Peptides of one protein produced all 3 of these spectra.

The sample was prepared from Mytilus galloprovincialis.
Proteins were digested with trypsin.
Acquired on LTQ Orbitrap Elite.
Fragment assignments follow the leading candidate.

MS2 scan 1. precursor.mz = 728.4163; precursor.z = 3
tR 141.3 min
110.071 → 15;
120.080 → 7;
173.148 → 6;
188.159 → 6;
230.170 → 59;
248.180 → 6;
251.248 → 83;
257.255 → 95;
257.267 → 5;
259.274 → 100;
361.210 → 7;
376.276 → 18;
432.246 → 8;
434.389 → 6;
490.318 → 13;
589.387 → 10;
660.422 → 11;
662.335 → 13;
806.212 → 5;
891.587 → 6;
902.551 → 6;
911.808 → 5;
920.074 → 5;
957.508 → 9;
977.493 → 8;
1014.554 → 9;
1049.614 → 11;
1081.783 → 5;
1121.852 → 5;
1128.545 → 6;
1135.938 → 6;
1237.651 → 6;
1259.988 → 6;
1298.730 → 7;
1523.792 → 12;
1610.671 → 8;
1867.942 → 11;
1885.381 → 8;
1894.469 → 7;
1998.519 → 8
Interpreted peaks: {"120.080": "immonium F", "230.170": "tag ion", "361.210": "b1", "376.276": "y1", "432.246": "b2", "490.318": "y2", "589.387": "y3", "660.422": "y4", "662.335": "b4", "902.551": "y6", "1049.614": "y7"}
Match: (+229.16)-MATEK(+229.16)DFLEAVNK(+229.16) [99%]

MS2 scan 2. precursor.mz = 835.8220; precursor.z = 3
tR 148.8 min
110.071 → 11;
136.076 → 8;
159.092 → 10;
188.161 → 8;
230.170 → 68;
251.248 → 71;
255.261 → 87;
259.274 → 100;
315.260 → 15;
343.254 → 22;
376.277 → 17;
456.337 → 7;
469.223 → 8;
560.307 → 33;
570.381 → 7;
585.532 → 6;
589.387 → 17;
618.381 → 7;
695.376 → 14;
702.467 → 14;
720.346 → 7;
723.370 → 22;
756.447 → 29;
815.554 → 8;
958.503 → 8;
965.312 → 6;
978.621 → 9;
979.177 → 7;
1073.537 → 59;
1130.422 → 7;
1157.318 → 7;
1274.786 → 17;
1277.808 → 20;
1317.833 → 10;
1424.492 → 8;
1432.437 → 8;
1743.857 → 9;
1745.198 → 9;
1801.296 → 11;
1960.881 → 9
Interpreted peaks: {"136.076": "immonium Y", "230.170": "tag ion", "315.260": "a1", "343.254": "b1", "376.277": "y1", "456.337": "b2", "570.381": "b3", "589.387": "y3", "618.381": "int(PK(+229.16)Y)", "702.467": "y4", "756.447": "b5", "815.554": "y5", "958.503": "b7", "978.621": "y6", "1073.537": "b8"}
Match: (+229.16)-IINADSDDPK(+229.16)YIINVK(+229.16) [99%]

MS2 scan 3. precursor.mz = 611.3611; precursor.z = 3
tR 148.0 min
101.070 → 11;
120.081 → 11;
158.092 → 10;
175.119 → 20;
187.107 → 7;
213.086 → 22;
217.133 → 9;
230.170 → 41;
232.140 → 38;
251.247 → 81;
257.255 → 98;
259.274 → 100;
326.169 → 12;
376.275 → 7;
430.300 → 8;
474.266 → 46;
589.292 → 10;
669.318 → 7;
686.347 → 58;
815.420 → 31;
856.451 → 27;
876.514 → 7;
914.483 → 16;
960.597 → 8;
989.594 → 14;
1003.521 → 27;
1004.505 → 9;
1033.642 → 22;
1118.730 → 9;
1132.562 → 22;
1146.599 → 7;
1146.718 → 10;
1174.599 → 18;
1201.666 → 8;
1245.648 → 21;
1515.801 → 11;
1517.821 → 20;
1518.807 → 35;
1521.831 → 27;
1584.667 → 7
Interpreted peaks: {"120.081": "immonium F", "158.092": "y1-NH3", "175.119": "y1", "230.170": "tag ion", "232.140": "y2", "326.169": "int(LPD)", "474.266": "y4", "589.292": "y5", "669.318": "y6-NH3", "686.347": "y6", "856.451": "y8", "1003.521": "y9", "1033.642": "b5", "1118.730": "a6", "1132.562": "y10", "1146.718": "b6", "1245.648": "y11"}
Match: (+229.16)-K(+229.16)IEFGLPDLEGR [99%]

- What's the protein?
  26S proteasome regulatory subunit 7 (MGAL_10B022921, A0A8B6D816).

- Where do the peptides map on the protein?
  IINADSDDPKYIINVK (103-118), KIEFGLPDLEGR (363-374), MATEKDFLEAVNK (426-438).

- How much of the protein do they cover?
  The sequence coverage is 41 of 456 residues, equal to 9%.